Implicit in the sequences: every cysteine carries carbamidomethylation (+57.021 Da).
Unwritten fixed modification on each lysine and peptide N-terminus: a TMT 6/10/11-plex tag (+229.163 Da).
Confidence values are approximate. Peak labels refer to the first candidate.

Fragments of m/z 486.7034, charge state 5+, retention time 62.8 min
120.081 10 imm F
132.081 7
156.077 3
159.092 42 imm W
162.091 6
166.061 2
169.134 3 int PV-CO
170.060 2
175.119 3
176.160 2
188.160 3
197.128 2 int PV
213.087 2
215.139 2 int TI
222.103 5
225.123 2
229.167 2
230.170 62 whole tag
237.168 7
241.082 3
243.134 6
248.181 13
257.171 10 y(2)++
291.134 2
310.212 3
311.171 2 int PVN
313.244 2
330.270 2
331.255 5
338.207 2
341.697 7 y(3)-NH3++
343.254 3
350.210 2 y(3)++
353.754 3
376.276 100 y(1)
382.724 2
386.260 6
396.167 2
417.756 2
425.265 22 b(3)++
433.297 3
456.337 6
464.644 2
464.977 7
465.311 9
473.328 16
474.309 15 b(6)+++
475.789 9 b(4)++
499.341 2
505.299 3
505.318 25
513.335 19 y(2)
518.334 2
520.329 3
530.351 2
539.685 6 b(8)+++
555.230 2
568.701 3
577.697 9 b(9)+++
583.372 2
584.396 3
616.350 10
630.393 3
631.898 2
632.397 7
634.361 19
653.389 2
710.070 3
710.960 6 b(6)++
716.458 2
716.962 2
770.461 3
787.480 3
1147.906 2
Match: FKDTIKPVNWHK
ID confidence: confident
Mods: only the fixed ones; Chemical formula: C104[13C]16H189N23[15N]4O25; Error: +1.6 ppm; Explained intensity: 57%; Backbone bonds with an ion: 7 of 11; From protein: Cell cycle control protein 50A (Tmem30a, Q8VEK0); Protein's organism: Mus musculus; Precursor neutral mass: 2428.481 Da; Order not shown by the fragments: F1-D3, I5-K6, P7-V8

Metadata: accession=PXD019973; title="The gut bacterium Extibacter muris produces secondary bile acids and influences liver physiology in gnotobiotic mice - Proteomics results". This sample is of Mus musculus origin. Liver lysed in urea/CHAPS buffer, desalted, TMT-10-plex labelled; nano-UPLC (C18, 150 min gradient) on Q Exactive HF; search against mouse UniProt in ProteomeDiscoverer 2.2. Digest: trypsin. What were the spectra measured on? Q Exactive HF.